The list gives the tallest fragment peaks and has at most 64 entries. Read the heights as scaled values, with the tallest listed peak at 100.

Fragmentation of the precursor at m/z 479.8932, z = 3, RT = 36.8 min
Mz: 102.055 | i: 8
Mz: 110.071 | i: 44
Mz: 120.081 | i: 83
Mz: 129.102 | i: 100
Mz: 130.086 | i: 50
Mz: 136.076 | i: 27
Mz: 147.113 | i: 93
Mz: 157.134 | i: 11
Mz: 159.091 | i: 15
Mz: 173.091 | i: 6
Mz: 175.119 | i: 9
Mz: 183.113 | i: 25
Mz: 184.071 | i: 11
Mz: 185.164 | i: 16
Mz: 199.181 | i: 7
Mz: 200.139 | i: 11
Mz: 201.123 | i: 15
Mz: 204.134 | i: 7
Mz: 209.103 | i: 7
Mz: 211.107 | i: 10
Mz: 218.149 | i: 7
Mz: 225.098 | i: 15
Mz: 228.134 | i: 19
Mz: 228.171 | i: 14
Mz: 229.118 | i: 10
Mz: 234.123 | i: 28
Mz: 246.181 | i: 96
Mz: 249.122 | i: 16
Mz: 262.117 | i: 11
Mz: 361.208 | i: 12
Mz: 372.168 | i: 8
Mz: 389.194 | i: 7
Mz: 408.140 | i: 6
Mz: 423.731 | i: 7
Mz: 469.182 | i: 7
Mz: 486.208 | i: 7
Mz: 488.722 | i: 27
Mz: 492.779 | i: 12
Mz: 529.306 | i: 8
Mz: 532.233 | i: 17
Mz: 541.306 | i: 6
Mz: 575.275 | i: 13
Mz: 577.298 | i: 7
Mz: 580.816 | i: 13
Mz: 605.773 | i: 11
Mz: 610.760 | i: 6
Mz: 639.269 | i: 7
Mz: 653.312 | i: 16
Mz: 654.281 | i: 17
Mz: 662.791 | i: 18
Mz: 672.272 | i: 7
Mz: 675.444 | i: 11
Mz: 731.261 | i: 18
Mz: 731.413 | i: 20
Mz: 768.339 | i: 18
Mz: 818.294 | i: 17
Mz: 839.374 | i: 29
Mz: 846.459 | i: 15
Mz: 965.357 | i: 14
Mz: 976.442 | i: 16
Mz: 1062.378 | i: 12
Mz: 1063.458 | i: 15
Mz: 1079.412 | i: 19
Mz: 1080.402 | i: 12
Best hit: INFSHADYEDVK
Match confidence: firm, 99%
Mods: none; Formula: C64H92N16O22; Calculated monoisotopic mass: 1436.6572 Da; Cleavages seen: 10 of 11; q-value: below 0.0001
Ion assignments: 129.102 = y1-H2O; 246.181 = y2; 147.113 = y1; 120.081 = Imm-F; 130.086 = y1-NH3; 110.071 = Imm-H; 839.374 = y7; 234.123 = int. NF-CO; 136.076 = Imm-Y; 488.722 = y8^2+; 228.134 = b2; 662.791 = y11^2+; 768.339 = y6; 654.281 = y11-NH3^2+; 532.233 = y9^2+; 653.312 = y5; 976.442 = y8; 1063.458 = y9; 225.098 = int. SH; 228.171 = y2-H2O; 361.208 = y3; 262.117 = int. NF; 200.139 = a2; 605.773 = y10^2+; 211.107 = b2-NH3; 372.168 = int. FSH; 102.055 = Imm-E; 486.208 = int. NFSH; 209.103 = int. HA; 408.140 = int. DYE

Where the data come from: Sample: Maribacter sp. MAR_2009_72. Recorded for this sample: strain: MAR_2009_72 (DSM 29384); material: cells; medium: HaHa_100V with 0.3 g/L casamino acids; treatment: galactose; dose: 2 g/L; time: harvest at OD600 0.25. The protease used was trypsin. Spectra were acquired by HCD fragmentation; the instrument was Q Exactive HF.